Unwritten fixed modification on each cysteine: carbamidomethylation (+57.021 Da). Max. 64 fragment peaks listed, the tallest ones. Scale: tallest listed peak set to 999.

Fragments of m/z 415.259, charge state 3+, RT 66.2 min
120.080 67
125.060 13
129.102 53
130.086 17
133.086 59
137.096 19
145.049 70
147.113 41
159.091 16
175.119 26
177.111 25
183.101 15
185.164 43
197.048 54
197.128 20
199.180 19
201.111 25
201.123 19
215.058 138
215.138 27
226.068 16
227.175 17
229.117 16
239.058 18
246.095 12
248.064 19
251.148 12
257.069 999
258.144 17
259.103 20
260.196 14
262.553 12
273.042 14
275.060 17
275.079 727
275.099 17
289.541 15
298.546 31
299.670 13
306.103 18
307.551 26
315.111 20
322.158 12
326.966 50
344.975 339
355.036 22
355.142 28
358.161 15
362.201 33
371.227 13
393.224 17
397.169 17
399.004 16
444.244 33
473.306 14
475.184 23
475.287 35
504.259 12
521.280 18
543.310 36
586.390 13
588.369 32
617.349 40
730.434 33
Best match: KSDIVLLLSQK
Reliability: 90%
Elemental formula: C56H102N14O17
Matched intensity: 8%
Backbone bonds with an ion: 6 of 10
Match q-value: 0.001
Source protein: Tyrosine-protein kinase Fer (FER, P16591)
Residues the ladder does not order: K1-I4, S9-Q10
Peak annotations: 129.10 is y1-H2O | 147.11 is y1 | 543.31 is b5 | 475.29 is y4 | 444.24 is b4 | 362.20 is y3 | 588.37 is y5 | 130.09 is y1-NH3 | 258.14 is y2-NH3

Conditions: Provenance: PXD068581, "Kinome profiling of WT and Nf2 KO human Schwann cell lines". Sample from Homo sapiens. The sample: strain: hTERT ipn02.3 2lambda Schwann cell line; material: cultured Schwann cells; genotype: NF2 knockout; clone: NF2 knockout clone 3; medium: DMEM with 10% fetal bovine serum; extract: multiplexed kinase inhibitor bead (MIB) enrichment. Proteins were proteolysed with trypsin. How were the spectra acquired? On Q Exactive HF, using HCD.